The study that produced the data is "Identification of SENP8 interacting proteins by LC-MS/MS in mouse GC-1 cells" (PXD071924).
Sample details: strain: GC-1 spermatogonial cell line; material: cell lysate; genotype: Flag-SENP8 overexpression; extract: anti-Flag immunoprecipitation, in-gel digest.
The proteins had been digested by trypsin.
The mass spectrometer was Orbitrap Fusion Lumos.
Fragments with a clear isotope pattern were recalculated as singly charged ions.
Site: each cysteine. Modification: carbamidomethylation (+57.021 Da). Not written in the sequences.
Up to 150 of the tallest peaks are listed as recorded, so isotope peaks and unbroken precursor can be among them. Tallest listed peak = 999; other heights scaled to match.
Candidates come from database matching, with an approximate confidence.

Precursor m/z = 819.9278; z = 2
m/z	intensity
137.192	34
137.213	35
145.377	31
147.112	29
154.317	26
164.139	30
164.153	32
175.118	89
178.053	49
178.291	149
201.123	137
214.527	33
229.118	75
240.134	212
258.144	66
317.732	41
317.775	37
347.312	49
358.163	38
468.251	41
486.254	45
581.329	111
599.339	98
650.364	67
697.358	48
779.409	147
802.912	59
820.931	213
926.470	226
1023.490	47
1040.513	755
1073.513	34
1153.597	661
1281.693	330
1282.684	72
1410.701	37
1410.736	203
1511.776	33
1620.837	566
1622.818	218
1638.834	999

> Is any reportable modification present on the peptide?
Negative.

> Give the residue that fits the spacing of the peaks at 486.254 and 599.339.
The step is 113.085; leucine or isoleucine (L/I) has residue mass 113.084 and matches it.

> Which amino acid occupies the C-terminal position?
R, arginine.

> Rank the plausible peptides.
EVEKLNFENTFLR
Certainty: firm
Other contenders: none

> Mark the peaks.
175.12 y1 | 650.36 y5 | 779.41 y6 | 926.47 y7 | 1040.51 y8 | 1153.60 y9 | 1281.69 y10 | 1410.74 y11 | 229.12 b2 | 358.16 b3 | 486.25 b4 | 599.34 b5 | 1023.49 y8-NH3 | 697.36 y11-NH3²⁺ | 581.33 b5-H2O | 201.12 a2 | 240.13 int(EK-H2O) | 258.14 int(EK)

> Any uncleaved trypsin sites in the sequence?
Uncut after K4; total 1.

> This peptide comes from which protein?
Shugoshin 2A (Sgo2a, Q7TSY8), residues 82 to 94; it is shared, with other genes numbering 1.